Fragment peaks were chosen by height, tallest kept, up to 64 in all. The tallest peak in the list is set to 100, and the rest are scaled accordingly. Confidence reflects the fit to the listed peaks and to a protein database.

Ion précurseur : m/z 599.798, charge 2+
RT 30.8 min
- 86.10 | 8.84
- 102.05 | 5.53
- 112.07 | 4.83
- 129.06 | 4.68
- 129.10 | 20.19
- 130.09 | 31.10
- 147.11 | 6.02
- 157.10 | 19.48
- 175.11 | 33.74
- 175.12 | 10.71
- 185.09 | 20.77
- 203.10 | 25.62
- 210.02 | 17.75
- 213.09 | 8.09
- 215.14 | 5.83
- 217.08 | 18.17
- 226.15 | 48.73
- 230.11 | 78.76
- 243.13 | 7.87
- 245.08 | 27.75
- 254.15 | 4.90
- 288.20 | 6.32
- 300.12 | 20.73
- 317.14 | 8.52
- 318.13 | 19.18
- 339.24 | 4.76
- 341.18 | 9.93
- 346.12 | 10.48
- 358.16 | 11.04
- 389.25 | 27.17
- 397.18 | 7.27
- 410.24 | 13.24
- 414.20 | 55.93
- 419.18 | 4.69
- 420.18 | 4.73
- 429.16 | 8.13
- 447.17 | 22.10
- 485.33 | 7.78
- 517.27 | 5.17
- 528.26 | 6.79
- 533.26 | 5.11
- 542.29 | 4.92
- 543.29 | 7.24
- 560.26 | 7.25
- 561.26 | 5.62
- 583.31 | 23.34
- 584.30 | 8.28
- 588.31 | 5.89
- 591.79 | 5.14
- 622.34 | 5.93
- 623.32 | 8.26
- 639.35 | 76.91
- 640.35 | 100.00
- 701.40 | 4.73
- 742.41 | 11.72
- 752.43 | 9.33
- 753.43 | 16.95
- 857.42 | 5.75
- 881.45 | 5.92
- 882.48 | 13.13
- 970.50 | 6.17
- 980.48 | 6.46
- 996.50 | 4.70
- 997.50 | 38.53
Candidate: TTDELPKPSPN
Assignment confidence: 0.99
Molecular formula: C51H83N13O20
Theoretical neutral mass: 1197.5877 Da
Intensity explained: 55%
Bonds covered: 8 of 10
Measured neutral mass: 1197.581 Da
Cleavage: one end was not made by the enzyme
Identified fragments:
- 86.10 | 8.84 (imm(L/I))
- 102.05 | 5.53 (imm(E))
- 112.07 | 4.83 (?)
- 129.06 | 4.68 (?)
- 129.10 | 20.19 (?)
- 130.09 | 31.10 (?)
- 147.11 | 6.02 (?)
- 157.10 | 19.48 (?)
- 175.11 | 33.74 (a2)
- 175.12 | 10.71 (?)
- 185.09 | 20.77 (b2-H2O)
- 203.10 | 25.62 (b2)
- 210.02 | 17.75 (?)
- 213.09 | 8.09 (y2-NH3)
- 215.14 | 5.83 (internal-EL-CO)
- 217.08 | 18.17 (internal-TD)
- 226.15 | 48.73 (internal-PK)
- 230.11 | 78.76 (y2)
- 243.13 | 7.87 (internal-EL)
- 245.08 | 27.75 (internal-DE)
- 254.15 | 4.90 (?)
- 288.20 | 6.32 (?)
- 300.12 | 20.73 (b3-H2O)
- 317.14 | 8.52 (y3)
- 318.13 | 19.18 (b3)
- 339.24 | 4.76 (internal-LPK)
- 341.18 | 9.93 (?)
- 346.12 | 10.48 (internal-TDE)
- 358.16 | 11.04 (internal-DEL)
- 389.25 | 27.17 (?)
- 397.18 | 7.27 (y4-NH3)
- 410.24 | 13.24 (internal-PKPS)
- 414.20 | 55.93 (y4)
- 419.18 | 4.69 (a4)
- 420.18 | 4.73 (?)
- 429.16 | 8.13 (b4-H2O)
- 447.17 | 22.10 (b4)
- 485.33 | 7.78 (?)
- 517.27 | 5.17 (?)
- 528.26 | 6.79 (?)
- 533.26 | 5.11 (?)
- 542.29 | 4.92 (y5)
- 543.29 | 7.24 (?)
- 560.26 | 7.25 (b5)
- 561.26 | 5.62 (?)
- 583.31 | 23.34 (?)
- 584.30 | 8.28 (?)
- 588.31 | 5.89 (?)
- 591.79 | 5.14 (?)
- 622.34 | 5.93 (?)
- 623.32 | 8.26 (?)
- 639.35 | 76.91 (y6)
- 640.35 | 100.00 (?)
- 701.40 | 4.73 (?)
- 742.41 | 11.72 (?)
- 752.43 | 9.33 (y7)
- 753.43 | 16.95 (?)
- 857.42 | 5.75 (?)
- 881.45 | 5.92 (?)
- 882.48 | 13.13 (?)
- 970.50 | 6.17 (?)
- 980.48 | 6.46 (?)
- 996.50 | 4.70 (y9)
- 997.50 | 38.53 (?)

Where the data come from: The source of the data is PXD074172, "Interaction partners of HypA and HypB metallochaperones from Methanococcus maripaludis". The biological source of the sample is Methanococcus maripaludis. The sample: material: Strep-Tactin affinity-purified protein complexes. Proteins were subjected to digestion with trypsin. Spectra were acquired on Orbitrap Fusion Lumos.